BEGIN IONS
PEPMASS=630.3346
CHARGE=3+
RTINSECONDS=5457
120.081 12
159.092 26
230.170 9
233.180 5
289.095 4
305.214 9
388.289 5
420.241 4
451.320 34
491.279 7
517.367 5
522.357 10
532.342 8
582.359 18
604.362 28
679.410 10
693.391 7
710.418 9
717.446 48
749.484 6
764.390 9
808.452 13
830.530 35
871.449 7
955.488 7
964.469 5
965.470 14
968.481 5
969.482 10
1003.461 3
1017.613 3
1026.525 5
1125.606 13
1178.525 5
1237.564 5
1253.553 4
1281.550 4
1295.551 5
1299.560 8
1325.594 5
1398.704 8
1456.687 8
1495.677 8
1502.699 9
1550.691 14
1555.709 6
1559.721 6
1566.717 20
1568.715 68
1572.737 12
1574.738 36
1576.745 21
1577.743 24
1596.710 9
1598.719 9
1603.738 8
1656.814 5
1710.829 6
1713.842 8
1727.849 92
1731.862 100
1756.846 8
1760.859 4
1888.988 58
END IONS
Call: not identified
Observed mass: 1887.982 Da

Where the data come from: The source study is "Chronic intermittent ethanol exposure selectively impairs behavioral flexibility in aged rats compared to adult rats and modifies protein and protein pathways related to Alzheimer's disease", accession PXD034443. Organism of origin: Rattus norvegicus. Sample conditions: material: hippocampus; time: aged (70 weeks old at start); tmt mix: ethanol gavage and water gavage rats; fraction: 5. The digesting enzyme was trypsin. For these measurements the instrument was Q Exactive HF.